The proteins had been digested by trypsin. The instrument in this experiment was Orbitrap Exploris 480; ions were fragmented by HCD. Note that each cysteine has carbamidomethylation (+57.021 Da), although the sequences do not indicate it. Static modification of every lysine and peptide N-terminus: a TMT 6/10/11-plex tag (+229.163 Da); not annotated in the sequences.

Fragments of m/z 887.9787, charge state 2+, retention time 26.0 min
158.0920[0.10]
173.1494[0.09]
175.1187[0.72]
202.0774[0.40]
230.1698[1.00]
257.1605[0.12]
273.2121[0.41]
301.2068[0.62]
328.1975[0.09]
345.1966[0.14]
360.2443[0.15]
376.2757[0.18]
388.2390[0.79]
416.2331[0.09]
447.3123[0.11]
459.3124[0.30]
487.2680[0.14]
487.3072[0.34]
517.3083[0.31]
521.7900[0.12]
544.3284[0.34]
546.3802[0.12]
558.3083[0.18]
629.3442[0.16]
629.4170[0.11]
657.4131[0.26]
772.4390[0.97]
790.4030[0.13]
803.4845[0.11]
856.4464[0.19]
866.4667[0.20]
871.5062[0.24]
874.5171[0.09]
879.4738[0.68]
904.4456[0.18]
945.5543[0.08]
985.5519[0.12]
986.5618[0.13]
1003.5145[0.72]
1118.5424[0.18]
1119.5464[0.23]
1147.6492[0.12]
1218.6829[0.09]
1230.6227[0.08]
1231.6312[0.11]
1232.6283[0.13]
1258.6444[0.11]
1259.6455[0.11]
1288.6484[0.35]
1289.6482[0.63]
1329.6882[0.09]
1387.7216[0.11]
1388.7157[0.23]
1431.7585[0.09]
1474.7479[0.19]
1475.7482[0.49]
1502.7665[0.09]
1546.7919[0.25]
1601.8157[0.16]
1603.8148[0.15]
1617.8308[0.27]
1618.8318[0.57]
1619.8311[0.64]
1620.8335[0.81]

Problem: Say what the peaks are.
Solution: 175.1187 [y1 +R]; 517.3083 [y5]; 790.4030 [y8 +GSE]; 904.4456 [y9 +N]; 1003.5145 [y10 +V]; 1118.5424 [y11 +D]; 1231.6312 [y12 +L]; 1288.6484 [y13 +G]; 1387.7216 [y14 +V]; 1474.7479 [y15 +S]; 301.2068 [b1 +A]; 388.2390 [b2 +S]; 487.3072 [b3 +V]; 544.3284 [b4 +G]; 657.4131 [b5 +L]; 772.4390 [b6 +D]; 871.5062 [b7 +V]; 985.5519 [b8 +N]; 1258.6444 [b11 +GSE]; 1329.6882 [b12 +A]; 158.0920 [y1-NH3]; 257.1605 [y2-NH3]; 328.1975 [y3-NH3]; 273.2121 [a1]; 360.2443 [a2]; 459.3124 [a3]; 629.4170 [a5]; 230.1698 [cleaved tag]; 986.5618 [b8 13C]; 1119.5464 [y11 13C]; 1232.6283 [y12 13C]; 1259.6455 [b11 13C]

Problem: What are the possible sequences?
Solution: ASVGLDVNGSEATAVR
ID confidence: 99%

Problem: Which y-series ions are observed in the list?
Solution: y1, y5, y8, y9, y10, y11, y12, y13, y14 and y15.